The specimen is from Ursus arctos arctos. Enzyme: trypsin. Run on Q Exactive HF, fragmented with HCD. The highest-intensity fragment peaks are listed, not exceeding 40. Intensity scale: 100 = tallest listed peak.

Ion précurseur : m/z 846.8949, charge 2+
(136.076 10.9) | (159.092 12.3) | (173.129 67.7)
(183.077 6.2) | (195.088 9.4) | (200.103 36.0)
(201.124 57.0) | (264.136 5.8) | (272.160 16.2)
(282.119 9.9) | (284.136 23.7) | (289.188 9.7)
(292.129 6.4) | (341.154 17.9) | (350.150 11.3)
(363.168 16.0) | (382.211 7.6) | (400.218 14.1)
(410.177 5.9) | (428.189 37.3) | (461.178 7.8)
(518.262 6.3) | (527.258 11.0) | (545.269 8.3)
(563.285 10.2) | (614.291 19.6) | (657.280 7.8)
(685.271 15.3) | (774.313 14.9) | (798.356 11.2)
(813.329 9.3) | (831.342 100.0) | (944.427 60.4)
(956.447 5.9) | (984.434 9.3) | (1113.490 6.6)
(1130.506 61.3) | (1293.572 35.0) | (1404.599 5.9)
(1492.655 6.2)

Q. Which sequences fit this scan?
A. SIAQYWLGC(cam)SVSGHQ
Chance of being right: 0.99

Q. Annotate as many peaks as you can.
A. Imm-Y at 136.076 | Imm-W at 159.092 | a2 at 173.129 | internal GH at 195.088 | internal AQ at 200.103 | b2 at 201.124 | internal QY-28 at 264.136 | b3 at 272.160 | internal SGH at 282.119 | y2 at 284.136 | internal QY at 292.129 | y3 at 341.154 | internal YW at 350.150 | internal AQY at 363.168 | b4-18 at 382.211 | b4 at 400.218 | y4-18 at 410.177 | y4 at 428.189 | y5 at 527.258 | b5-18 at 545.269 | b5 at 563.285 | y6 at 614.291 | y8-18 at 813.329 | y8 at 831.342 | y9 at 944.427 | y10 at 1130.506 | y11 at 1293.572 | y12-17 at 1404.599 | y13 at 1492.655

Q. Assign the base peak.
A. The m/z 831.342 peak is y8, meaning the last 8 residues (GCSVSGHQ), charge 1+.

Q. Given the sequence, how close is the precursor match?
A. Error in ppm: +1.6 (calculated m/z 846.8936).